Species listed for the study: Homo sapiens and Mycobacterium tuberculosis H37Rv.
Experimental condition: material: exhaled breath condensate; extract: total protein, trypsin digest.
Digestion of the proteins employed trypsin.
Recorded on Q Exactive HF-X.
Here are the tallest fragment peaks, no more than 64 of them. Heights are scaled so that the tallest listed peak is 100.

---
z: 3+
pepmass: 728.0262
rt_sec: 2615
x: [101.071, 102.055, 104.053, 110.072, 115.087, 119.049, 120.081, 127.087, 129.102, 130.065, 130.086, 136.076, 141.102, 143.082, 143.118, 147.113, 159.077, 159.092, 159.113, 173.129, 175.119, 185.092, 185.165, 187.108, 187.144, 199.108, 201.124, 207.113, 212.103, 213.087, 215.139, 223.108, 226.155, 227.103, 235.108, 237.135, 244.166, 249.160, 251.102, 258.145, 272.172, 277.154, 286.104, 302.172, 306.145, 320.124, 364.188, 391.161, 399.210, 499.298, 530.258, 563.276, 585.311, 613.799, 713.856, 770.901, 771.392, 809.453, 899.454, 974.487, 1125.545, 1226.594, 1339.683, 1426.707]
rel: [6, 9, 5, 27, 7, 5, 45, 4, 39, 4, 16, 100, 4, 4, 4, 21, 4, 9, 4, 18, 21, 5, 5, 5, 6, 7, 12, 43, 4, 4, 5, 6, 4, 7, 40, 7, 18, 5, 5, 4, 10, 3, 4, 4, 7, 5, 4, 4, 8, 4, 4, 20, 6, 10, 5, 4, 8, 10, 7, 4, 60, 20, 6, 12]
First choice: YAASSYLSLTPEQWK[Carboxymethyl]SHR (medium, 75%)
Ion assignments:
- 101.071: immonium Q
- 102.055: immonium E
- 110.072: immonium H
- 115.087: int. AA-28
- 136.076: immonium Y
- 143.082: int. AA
- 159.077: int. AS
- 159.092: immonium W
- 173.129: int. LS-28
- 175.119: y1
- 187.144: int. LT-28
- 199.108: int. TP
- 201.124: int. LS
- 207.113: a2
- 215.139: int. LT
- 223.108: int. SY-28
- 227.103: int. PE
- 235.108: b2
- 249.160: int. YL-28
- 251.102: int. SY
- 277.154: int. YL
- 302.172: int. SLT
- 306.145: b3
- 364.188: int. SYL
- 399.210: y3
- 563.276: y8^2+
- 585.311: y4
- 613.799: y9^2+
- 713.856: y11^2+
- 771.392: y5
- 899.454: y6
- 974.487: y16^2+
- 1125.545: y8
- 1226.594: y9
- 1339.683: y10
- 1426.707: y11